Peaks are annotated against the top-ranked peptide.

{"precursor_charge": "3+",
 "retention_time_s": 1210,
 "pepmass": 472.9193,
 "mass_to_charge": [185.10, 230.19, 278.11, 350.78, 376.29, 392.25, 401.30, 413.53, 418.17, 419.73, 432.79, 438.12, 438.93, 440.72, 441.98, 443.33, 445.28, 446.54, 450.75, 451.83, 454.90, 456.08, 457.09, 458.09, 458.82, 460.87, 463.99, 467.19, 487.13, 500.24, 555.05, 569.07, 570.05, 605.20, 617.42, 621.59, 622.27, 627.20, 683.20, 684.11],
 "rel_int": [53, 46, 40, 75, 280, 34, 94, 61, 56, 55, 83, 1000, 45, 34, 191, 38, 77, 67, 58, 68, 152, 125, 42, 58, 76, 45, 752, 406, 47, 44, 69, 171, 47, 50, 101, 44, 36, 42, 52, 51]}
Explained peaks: y4^2 (278.11) | y3 (418.17) | b2 (441.98) | parent-H2O^3 (467.19) | b6^2 (500.24) | y4 (555.05) | b3 (605.20)
Likeliest peptide: [+229.1629]-LVYQEHNER [99%]
PTMs: a TMT 6/10/11-plex tag on the N-terminus; Elemental formula: C59[13C]4H98N17[15N]O19; Calculated monoisotopic mass: 1415.7360 Da; Error: +0.0 ppm; Share of listed intensity explained: 18%; Protein: Unconventional myosin-IXa (Myo9a, Q8C170); Protein positions: 325-333; Taxon: Mus musculus; Order taken from the database: L1-V2, Q4-E5, N7-R9

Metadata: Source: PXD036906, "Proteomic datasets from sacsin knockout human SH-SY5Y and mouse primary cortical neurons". Biological source: Mus musculus. Proteolysis was carried out with trypsin. Precursors were fragmented using CID. Expect fragment mass errors of up to 0.5 m/z.